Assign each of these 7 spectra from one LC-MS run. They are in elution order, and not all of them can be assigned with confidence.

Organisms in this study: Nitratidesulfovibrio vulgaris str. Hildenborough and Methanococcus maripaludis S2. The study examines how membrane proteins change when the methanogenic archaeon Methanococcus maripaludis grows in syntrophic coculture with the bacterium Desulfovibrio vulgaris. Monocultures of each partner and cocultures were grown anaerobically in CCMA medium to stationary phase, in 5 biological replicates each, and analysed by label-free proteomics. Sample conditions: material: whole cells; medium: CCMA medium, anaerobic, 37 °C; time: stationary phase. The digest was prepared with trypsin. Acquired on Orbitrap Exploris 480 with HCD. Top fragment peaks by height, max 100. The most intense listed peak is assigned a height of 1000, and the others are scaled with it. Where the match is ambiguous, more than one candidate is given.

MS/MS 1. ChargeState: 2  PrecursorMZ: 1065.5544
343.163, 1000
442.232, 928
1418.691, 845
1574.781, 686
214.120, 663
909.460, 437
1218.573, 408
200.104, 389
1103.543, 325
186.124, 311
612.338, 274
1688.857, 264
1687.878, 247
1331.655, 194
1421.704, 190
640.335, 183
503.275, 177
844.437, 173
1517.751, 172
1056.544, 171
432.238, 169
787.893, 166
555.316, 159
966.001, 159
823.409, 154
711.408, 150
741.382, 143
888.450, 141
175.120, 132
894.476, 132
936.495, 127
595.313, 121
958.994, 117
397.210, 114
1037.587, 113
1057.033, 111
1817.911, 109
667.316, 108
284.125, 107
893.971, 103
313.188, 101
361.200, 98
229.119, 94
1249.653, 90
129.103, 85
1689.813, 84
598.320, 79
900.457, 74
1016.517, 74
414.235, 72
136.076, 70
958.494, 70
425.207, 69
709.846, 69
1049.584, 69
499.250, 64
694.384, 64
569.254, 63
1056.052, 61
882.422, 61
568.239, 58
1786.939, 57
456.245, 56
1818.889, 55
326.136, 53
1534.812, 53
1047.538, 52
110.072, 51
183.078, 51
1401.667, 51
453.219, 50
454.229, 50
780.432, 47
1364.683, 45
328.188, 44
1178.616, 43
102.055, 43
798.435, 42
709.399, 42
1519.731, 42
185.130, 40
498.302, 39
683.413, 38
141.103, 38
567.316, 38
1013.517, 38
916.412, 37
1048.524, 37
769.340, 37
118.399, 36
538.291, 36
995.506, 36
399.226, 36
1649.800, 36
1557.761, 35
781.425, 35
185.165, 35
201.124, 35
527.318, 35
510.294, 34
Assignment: NVEVIGVSIDSQFTHAAWR as its M+1 isotope 99%
Modified residues: none; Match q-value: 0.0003; Measured neutral mass: 2129.094 Da (M+1 peak); Stretches of unproven order: N1-V2
Marked peaks: imm E (102.055); imm H (110.072); y1 (175.120); a2 (186.124); int SI (201.124); b2 (214.120); int VE (229.119); b3-NH3 (326.136); int VEV (328.188); b3 (343.163); y2 (361.200); int EVIG (399.226); a4 (414.235); b4-NH3 (425.207); y3 (432.238); b4 (442.232); y4 (503.275); a5 (527.318); b5-NH3 (538.291); b5 (555.316); b6-NH3 (595.313); b6 (612.338); y5 (640.335); a7 (683.413); b7-NH3 (694.384); y12²⁺ (709.846); b7 (711.408); y6 (741.382); b8-H2O (780.432); y14²⁺ (787.893); b8 (798.435); y15²⁺ (844.437); y7 (888.450); y16²⁺ (893.971); y16²⁺ M+1 (894.476); y17²⁺ (958.494); y17²⁺ M+1 (958.994); y8 (1016.517); y9 (1103.543); y10 (1218.573); y11 (1331.655); y12-NH3 (1401.667); y12 (1418.691); y13 (1517.751); y14-NH3 (1557.761); y14 (1574.781); y16 (1786.939)

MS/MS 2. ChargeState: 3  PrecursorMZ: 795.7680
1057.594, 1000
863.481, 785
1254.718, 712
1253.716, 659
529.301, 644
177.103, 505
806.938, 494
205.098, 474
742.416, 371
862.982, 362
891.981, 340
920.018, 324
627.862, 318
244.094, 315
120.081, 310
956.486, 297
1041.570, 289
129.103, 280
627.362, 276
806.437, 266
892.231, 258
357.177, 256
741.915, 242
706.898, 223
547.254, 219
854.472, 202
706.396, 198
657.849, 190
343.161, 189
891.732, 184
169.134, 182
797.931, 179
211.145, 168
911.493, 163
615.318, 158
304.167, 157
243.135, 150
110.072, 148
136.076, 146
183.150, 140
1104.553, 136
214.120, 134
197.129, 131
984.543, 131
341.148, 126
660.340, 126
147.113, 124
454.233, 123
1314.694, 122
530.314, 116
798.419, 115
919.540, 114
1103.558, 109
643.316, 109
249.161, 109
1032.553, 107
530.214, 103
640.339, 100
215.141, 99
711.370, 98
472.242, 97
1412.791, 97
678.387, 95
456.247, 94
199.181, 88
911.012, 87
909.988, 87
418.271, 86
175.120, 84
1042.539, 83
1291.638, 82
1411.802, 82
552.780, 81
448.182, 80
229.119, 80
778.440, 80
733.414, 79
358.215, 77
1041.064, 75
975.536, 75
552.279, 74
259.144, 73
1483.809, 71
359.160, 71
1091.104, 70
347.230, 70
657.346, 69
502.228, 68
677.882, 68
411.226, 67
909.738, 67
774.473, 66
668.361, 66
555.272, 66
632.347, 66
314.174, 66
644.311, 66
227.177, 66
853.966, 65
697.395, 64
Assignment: GFVNEIIEAGTPVPGEKEVASLK as its M+1 isotope 99%
Modified residues: none; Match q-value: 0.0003; Measured neutral mass: 2384.282 Da (M+1 peak); Stretches of unproven order: G1-F2, N4-E5, P12-V13, P14-E16, K17-V19, S21-L22
Marked peaks: imm F (120.081); y1-H2O (129.103); y1 (147.113); a2 (177.103); b2 (205.098); b3 (304.167); int IEA (314.174); int VNE (343.161); y3 (347.230); int NEI (357.177); int EAGT (359.160); y4 (418.271); int VNEI (456.247); y10²⁺ (529.301); b5 (547.254); y12²⁺ (627.362); y12²⁺ M+1 (627.862); a6 (632.347); b6-NH3 (643.316); b6 (660.340); y13²⁺ (677.882); y13²⁺ M+1 (678.387); y14-H2O²⁺ (697.395); y14²⁺ (706.396); y14²⁺ M+1 (706.898); y15²⁺ (741.915); y15²⁺ M+1 (742.416); y7 (774.473); y16-NH3²⁺ (797.931); y16²⁺ (806.437); y16²⁺ M+1 (806.938); y17-H2O²⁺ (853.966); y17-NH3²⁺ (854.472); y17²⁺ (862.982); y17²⁺ M+1 (863.481); y18-NH3²⁺ (911.012); b9-NH3 (956.486); y19-NH3²⁺ (975.536); y20-NH3²⁺ (1032.553); y20²⁺ (1041.064); y20²⁺ M+1 (1041.570); y10 (1057.594); y12 (1253.716); y12 M+1 (1254.718)

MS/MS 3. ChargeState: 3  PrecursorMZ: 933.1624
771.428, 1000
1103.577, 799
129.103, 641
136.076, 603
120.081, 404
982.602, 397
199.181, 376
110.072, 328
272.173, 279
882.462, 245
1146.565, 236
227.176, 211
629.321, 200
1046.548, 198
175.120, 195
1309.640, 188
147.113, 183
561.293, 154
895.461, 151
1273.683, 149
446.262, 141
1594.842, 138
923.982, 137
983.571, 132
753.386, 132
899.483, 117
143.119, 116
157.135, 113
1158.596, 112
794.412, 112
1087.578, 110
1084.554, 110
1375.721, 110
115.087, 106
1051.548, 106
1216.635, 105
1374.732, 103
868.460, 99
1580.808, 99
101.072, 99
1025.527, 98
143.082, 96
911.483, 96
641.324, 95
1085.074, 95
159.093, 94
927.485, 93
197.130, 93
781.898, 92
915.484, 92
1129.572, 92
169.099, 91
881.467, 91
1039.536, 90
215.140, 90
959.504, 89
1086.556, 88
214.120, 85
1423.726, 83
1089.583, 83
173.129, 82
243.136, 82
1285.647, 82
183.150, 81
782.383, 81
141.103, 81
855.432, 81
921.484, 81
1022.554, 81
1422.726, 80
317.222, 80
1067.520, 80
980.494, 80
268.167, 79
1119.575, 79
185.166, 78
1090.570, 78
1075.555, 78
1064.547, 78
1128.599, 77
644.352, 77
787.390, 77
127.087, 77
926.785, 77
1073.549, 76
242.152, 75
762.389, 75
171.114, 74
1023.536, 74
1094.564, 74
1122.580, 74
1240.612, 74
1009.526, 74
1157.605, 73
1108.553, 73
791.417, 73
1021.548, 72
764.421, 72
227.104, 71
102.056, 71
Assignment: LIESADPEKYYLTGIGFQPIDEGLK as its M+1 isotope 99%
Modified residues: none; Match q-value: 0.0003; Measured neutral mass: 2796.465 Da (M+1 peak); Stretches of unproven order: E3-D6, P7-Y10, P19-I20, G23-L24
Marked peaks: imm Q (101.072); imm E (102.056); imm F (120.081); y1-H2O (129.103); imm Y (136.076); int GI-CO (143.119); y1 (147.113); int GI (171.114); int LT-H2O (197.130); a2 (199.181); int LT (215.140); int PE (227.104); b2 (227.176); int IE (243.136); y3 (317.222); y4 (446.262); y5 (561.293); b6 (629.321); b13-H2O²⁺ (753.386); b13²⁺ (762.389); y7 (771.428); b14-H2O²⁺ (781.898); b14-NH3²⁺ (782.383); int PEKYYL (794.412); y8-H2O (881.467); y8-NH3 (882.462); y8 (899.483); y9 (1046.548); y19-H2O²⁺ (1075.555); y19²⁺ (1084.554); y10-NH3 (1086.556); y10 (1103.577); b10 (1146.565); y11 (1216.635); b22²⁺ (1240.612); y12 (1273.683); y23²⁺ (1285.647); b11 (1309.640); y13 (1374.732); b12 (1422.726); b12 M+1 (1423.726); b14 (1580.808)

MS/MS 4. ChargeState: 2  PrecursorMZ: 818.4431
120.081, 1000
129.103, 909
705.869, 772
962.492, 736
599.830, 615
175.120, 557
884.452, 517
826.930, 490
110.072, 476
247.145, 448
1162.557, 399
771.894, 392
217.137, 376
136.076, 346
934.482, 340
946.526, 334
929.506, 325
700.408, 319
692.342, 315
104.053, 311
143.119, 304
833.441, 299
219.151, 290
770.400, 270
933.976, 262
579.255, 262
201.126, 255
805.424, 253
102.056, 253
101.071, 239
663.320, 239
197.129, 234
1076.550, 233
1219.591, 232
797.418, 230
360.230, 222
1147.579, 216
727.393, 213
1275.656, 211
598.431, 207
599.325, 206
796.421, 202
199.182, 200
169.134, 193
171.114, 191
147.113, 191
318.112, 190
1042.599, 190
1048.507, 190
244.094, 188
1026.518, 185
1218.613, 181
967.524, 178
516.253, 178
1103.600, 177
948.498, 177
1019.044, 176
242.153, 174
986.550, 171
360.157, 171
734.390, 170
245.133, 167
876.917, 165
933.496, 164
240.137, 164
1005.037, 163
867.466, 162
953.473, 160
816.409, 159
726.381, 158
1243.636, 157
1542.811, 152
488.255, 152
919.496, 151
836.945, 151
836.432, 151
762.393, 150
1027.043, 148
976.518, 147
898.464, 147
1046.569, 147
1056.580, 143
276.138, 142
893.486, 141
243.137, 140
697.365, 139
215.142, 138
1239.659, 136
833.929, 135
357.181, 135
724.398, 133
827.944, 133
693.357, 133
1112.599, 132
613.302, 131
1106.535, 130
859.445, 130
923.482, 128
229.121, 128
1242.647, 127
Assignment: VFLLNNEIIGSMER as its M+1 isotope 99%
Modified residues: none; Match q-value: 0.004; Measured neutral mass: 1634.872 Da (M+1 peak); Stretches of unproven order: V1-F2, G10-E13
Marked peaks: imm E (102.056); imm M (104.053); imm F (120.081); y1 (175.120); a2 (219.151); b2 (247.145); int NEI (357.181); b3 (360.230); y9-NH3²⁺ (516.253); y5 (579.255); y6 (692.342); y7 (805.424); y8 (934.482); y9 (1048.507); y10 (1162.557); y11 (1275.656)

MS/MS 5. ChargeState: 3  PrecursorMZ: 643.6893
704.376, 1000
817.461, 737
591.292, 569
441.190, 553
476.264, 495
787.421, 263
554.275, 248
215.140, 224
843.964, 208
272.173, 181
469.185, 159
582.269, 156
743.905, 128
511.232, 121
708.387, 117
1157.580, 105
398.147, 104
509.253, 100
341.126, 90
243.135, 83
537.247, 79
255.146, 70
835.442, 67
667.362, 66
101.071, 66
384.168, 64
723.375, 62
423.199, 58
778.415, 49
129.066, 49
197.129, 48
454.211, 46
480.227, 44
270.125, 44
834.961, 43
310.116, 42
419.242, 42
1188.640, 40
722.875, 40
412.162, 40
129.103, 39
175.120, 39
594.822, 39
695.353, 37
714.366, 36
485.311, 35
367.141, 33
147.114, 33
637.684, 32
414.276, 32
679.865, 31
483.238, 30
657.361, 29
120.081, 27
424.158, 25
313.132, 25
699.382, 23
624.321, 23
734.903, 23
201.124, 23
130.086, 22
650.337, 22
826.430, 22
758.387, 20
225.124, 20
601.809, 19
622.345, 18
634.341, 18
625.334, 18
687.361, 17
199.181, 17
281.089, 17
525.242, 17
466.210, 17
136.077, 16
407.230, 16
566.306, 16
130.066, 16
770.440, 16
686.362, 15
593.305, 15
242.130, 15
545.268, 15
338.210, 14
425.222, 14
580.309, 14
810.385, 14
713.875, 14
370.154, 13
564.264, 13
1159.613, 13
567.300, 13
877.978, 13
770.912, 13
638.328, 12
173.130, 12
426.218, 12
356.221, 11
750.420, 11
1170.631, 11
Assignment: no confident match
Measured neutral mass: 1928.046 Da

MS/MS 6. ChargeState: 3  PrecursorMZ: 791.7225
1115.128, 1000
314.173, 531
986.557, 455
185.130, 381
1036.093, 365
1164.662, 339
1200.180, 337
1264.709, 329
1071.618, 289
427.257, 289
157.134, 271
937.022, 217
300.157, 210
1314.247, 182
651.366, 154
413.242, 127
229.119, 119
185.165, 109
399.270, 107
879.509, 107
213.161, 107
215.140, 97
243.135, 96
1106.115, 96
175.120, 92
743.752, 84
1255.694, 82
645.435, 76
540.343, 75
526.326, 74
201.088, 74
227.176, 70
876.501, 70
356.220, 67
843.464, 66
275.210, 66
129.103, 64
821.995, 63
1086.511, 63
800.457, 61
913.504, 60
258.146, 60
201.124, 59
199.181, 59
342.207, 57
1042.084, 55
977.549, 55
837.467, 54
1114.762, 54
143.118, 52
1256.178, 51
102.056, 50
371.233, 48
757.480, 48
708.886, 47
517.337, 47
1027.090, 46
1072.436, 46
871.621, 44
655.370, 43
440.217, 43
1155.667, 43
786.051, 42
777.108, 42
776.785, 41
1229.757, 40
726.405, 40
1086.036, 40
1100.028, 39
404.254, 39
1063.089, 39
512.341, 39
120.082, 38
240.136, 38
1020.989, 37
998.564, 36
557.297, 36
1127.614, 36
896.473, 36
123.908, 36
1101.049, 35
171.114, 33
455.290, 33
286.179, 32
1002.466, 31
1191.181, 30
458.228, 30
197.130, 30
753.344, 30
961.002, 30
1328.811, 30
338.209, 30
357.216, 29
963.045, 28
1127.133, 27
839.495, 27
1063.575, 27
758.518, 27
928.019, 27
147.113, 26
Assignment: AIMDEVFEDFQSMRLPAPVR with a sodium ion in place of a proton (+21.982 Da) (unlocalised) 40%
Measured neutral mass: 2372.146 Da
Marked peaks: imm E (102.056); imm F (120.082); a2 (157.134); y1 (175.120); b2 (185.130); y11²⁺ (651.366); y12²⁺ (708.886); prec-NH3³⁺ (786.051); y15²⁺ (896.473); y16²⁺ (961.002); y17-NH3²⁺ (1020.989); b9 (1072.436); y18-NH3²⁺ (1086.511); b19²⁺ (1100.028)

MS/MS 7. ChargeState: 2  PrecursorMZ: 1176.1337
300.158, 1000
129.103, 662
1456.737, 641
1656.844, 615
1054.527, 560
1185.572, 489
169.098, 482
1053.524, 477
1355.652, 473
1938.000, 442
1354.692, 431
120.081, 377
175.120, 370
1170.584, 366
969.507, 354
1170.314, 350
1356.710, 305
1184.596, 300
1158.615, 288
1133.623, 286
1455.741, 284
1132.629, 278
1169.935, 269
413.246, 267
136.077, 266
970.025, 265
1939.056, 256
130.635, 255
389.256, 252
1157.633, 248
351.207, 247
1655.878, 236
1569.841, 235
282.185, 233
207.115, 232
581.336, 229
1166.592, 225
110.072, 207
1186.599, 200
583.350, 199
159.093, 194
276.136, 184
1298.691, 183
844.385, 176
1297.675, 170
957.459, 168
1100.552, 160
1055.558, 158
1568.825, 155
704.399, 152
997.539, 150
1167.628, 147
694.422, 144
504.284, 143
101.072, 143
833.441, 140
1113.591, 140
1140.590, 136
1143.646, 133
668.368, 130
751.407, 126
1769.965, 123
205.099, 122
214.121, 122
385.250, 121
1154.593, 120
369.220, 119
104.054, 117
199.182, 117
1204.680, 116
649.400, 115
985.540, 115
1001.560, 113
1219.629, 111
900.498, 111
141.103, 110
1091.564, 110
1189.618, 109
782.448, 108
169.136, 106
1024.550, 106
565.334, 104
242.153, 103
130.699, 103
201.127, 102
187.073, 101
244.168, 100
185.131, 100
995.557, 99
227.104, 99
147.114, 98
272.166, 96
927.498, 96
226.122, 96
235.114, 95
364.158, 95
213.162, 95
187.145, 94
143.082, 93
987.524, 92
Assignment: ADLLPAISLTGLMGYESIDLTR as its M+2 isotope 99%
Modified residues: none; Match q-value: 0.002; Measured neutral mass: 2350.253 Da (M+2 peak); Stretches of unproven order: A1-D2, P5-A6, G14-Y15, S17-I18, L20-T21
Marked peaks: imm M (104.054); imm Y (136.077); y1 (175.120); b2 (187.073); a3 (272.166); int LPA (282.185); b3 (300.158); int PAIS (369.220); a4 (385.250); y3 (389.256); b4 (413.246); y4 (504.284); b6 (581.336); int PAISLT (583.350); b7 (694.422); y6 (704.399); y7 (833.441); y9 (1053.524); y9 M+1 (1054.527); prec-NH3²⁺ (1166.592); y10 (1184.596); y11 (1297.675); y12 (1354.692); y13 (1455.741); y13 M+1 (1456.737); y14 (1568.825); y14 M+1 (1569.841); y15 (1655.878)